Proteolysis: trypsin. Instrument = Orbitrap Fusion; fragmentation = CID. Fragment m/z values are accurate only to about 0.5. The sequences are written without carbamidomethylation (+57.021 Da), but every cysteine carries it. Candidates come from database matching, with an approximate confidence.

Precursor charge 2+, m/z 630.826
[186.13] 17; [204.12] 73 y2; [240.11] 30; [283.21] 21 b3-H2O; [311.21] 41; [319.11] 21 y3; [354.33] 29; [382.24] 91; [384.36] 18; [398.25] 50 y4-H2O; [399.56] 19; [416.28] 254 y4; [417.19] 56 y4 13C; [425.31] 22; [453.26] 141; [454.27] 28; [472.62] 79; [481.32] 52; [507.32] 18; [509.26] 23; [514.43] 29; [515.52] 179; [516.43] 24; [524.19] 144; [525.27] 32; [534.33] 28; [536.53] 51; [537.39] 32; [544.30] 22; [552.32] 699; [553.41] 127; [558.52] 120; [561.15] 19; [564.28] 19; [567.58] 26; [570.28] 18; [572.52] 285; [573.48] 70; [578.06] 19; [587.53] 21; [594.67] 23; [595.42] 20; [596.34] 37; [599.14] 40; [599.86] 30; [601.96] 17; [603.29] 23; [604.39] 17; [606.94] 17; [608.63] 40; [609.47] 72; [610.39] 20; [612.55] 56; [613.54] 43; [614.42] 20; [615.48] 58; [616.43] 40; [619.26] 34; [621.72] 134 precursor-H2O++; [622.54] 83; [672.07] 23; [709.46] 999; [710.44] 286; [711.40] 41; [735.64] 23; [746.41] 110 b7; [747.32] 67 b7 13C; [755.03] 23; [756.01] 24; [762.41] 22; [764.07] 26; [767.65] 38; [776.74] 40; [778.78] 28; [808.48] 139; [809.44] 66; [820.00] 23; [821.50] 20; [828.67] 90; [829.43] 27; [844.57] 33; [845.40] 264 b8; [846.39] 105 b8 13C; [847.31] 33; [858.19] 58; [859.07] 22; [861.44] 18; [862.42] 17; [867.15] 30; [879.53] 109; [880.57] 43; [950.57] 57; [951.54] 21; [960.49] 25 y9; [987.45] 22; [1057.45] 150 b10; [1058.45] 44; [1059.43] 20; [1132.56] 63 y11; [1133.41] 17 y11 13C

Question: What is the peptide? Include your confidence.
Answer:
#1 KGDLSNMVPDGK [99%]

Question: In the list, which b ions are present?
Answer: b7, b8 and b10.

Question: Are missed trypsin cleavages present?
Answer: The sequence shows 1: after K1.